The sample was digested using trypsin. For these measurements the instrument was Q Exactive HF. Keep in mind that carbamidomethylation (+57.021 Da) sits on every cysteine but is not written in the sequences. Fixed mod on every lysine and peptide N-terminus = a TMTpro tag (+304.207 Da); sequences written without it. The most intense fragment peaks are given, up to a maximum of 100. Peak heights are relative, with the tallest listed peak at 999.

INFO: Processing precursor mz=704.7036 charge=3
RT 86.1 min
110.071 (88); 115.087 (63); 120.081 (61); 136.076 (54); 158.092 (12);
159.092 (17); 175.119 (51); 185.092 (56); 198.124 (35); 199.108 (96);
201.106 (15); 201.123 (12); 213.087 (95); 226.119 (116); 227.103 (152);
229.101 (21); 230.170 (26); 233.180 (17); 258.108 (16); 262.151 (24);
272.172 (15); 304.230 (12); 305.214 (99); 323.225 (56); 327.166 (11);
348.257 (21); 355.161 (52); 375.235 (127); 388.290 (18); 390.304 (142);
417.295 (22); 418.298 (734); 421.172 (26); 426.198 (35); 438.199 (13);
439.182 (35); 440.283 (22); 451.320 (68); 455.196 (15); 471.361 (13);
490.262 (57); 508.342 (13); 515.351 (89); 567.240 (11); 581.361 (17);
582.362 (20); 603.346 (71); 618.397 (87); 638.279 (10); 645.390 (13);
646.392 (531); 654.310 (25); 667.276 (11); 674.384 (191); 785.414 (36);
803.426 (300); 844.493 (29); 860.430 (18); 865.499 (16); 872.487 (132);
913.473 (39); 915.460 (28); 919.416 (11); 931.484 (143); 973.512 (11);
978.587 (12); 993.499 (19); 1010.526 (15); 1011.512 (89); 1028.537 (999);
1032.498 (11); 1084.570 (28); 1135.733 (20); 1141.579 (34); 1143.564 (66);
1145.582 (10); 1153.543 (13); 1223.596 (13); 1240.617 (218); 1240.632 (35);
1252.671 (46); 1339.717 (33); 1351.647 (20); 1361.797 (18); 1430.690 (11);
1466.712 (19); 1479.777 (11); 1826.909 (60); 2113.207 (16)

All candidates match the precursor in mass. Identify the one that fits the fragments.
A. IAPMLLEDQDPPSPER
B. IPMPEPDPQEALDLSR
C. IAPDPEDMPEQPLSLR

Answer: B (IPMPEPDPQEALDLSR).

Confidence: very strong, 99%
Fragment annotation: 158.09 -> y1-NH3; 175.12 -> y1; 185.09 -> internal-PD-CO; 198.12 -> internal-PQ-CO; 199.11 -> internal-PE-CO; 201.11 -> internal-PM-CO; 201.12 -> internal-LS; 213.09 -> internal-PD; 226.12 -> internal-PQ; 227.10 -> internal-PE; 229.10 -> internal-PM; 258.11 -> internal-QE; 262.15 -> y2; 305.21 -> tag ion; 355.16 -> internal-PQE; 375.24 -> y3; 390.30 -> a1; 418.30 -> b1; 426.20 -> internal-PQEA; 438.20 -> internal-PDPQ; 439.18 -> internal-PEPD; 455.20 -> internal-PMPE; 490.26 -> y4; 515.35 -> b2; 567.24 -> internal-PDPQE; 603.35 -> y5; 618.40 -> a3; 638.28 -> internal-PDPQEA; 646.39 -> b3; 654.31 -> internal-PQEALD; 667.28 -> internal-PMPEPD; 674.38 -> y6; 785.41 -> y7-H2O; 803.43 -> y7; 844.49 -> a5; 872.49 -> b5; 913.47 -> y8-H2O; 931.48 -> y8; 1010.53 -> y9-H2O; 1011.51 -> y9-NH3; 1028.54 -> y9; 1084.57 -> b7; 1143.56 -> y10; 1223.60 -> y11-NH3; 1240.62 -> y11; 1351.65 -> y12-H2O; 1466.71 -> y13